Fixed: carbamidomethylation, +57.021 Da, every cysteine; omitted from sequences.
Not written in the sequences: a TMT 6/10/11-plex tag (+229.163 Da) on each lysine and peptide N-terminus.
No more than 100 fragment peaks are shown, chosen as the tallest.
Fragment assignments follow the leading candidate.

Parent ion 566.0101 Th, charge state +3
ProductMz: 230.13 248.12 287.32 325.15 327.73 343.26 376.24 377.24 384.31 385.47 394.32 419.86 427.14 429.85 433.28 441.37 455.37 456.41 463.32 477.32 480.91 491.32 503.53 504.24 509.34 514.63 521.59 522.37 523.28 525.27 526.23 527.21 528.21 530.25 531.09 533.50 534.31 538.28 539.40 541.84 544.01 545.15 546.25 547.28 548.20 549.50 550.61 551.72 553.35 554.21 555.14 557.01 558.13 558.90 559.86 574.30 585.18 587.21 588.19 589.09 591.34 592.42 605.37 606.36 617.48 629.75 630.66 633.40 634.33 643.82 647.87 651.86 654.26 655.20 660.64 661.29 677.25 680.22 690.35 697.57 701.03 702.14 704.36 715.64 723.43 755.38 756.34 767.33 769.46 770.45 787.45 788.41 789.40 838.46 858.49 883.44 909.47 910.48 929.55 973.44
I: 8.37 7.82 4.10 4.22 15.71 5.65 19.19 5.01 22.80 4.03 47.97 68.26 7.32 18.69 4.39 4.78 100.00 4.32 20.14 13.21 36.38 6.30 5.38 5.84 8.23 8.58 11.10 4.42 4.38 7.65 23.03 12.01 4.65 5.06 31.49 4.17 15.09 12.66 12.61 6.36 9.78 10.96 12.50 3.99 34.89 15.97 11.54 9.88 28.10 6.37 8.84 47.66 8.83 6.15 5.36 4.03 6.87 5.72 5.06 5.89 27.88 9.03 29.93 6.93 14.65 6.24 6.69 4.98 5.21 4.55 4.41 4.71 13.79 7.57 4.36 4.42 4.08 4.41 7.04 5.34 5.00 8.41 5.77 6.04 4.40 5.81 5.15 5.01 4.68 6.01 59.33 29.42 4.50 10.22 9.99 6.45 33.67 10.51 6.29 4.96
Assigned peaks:
- y1, 376.24
- y2, 463.32
- y3, 591.34
- y5, 787.45
- y6, 858.49
- y6²⁺, 429.85
- y7, 929.55
- b4, 654.26
- b4²⁺, 327.73
- b5, 767.33
- b5²⁺, 384.31
- b6, 838.46
- b6²⁺, 419.86
- b7, 909.47
- b7²⁺, 455.37
- b9²⁺, 553.35
- b10²⁺, 617.48
- y3-NH3, 574.30
- y5-H2O, 769.46
- y5-NH3, 770.45
- y5²⁺ or y9³⁺, 394.32
- y1 M+1, 377.24
- y3 M+1, 592.42
- b4 M+1, 655.20
- y5 M+1, 788.41
- b7 M+1, 910.48
Assignment: SLSHLAAPVQSK
Probability: 0.99
PTMs: only the fixed ones; Share of listed intensity explained: 47%; Bonds covered: 7 of 11; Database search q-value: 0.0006; Protein: Golgin subfamily A member 2 (Golga2, Q921M4); Order taken from the database: S1-H4, P8-V9

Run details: Sample from Mus musculus. The sample was digested using trypsin. The measurements used Orbitrap Fusion Lumos as the mass spectrometer and CID for fragmentation. Fragment tolerance: 0.5 m/z.